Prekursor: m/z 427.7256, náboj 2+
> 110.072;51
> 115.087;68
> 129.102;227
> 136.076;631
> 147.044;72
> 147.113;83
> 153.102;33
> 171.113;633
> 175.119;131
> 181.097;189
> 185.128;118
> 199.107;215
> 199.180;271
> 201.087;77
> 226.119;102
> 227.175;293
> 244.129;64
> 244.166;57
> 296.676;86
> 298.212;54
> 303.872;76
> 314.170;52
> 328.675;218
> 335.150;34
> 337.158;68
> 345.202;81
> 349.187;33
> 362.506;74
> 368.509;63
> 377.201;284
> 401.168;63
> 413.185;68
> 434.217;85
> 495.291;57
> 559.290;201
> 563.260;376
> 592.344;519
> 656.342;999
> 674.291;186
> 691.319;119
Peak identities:
- y1 +K, 147.113
- y2 +P, 244.166
- y5 +PM(ox)A, 559.290
- y6 +P, 656.342
- y6^2, 328.675
- y7^2 +P, 377.201
- b2 +TP, 199.107
- y1-H2O, 129.102
- y5-CH4SO, 495.291
- y6-CH4SO, 592.344
- y6-CH4SO^2, 296.676
- y7-CH4SO^2, 345.202
- b2-H2O, 181.097
- a2, 171.113
- PPM(ox)A internal, 413.185
Top hit: TPPPM(ox)APK (very high, 99%)
PTMs: oxidation on M5 | Molecular formula: C38H63N9O11S | Precursor mass error: -0.1 ppm | Intensity explained: 55% | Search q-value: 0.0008 | Protein's organism: Homo sapiens | Precursor neutral mass: 853.437 Da

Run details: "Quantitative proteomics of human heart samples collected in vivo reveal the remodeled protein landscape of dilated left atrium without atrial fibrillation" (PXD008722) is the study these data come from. This sample is of Homo sapiens origin. Sample conditions: material: right atrium biopsy; clinical group: mitral valve regurgitation; fraction: 8. Protein digestion was performed with trypsin. The fragmentation method was HCD, and the measurements were made on Q Exactive.